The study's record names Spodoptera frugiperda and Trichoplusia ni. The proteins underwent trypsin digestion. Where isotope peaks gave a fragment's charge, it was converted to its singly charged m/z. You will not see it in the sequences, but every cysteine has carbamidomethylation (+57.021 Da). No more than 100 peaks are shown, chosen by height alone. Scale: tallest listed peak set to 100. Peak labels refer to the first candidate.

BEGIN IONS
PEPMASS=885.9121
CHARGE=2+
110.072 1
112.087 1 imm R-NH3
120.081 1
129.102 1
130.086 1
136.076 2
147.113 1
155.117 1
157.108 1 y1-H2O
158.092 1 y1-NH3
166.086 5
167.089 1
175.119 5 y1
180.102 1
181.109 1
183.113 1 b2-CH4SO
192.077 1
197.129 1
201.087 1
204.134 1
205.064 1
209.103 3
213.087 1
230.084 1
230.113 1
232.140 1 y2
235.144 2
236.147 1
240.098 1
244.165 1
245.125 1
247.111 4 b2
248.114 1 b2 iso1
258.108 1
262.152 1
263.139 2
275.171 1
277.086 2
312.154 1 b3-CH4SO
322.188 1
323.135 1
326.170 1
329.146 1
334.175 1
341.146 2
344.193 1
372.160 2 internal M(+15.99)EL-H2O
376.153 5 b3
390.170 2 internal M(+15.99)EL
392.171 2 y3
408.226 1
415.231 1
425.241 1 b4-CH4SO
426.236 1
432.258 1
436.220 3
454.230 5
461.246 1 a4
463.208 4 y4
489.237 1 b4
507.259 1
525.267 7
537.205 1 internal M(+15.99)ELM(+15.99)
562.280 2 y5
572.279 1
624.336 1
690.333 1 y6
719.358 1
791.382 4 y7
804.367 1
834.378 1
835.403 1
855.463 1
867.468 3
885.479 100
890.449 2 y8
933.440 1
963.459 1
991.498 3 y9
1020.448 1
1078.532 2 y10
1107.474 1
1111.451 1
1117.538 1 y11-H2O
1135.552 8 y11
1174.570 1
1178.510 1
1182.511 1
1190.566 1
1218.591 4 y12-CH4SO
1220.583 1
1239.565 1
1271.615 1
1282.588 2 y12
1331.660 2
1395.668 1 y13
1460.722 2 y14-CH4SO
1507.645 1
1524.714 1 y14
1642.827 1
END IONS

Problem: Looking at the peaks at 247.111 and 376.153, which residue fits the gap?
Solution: The observed gap, 129.042, agrees with the residue mass of glutamate (E), 129.043.

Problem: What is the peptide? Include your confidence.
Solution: VM(+15.99)ELM(+15.99)GSTVTQVACGR
Confidence: 99%

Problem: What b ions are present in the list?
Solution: b2, b3 and b4.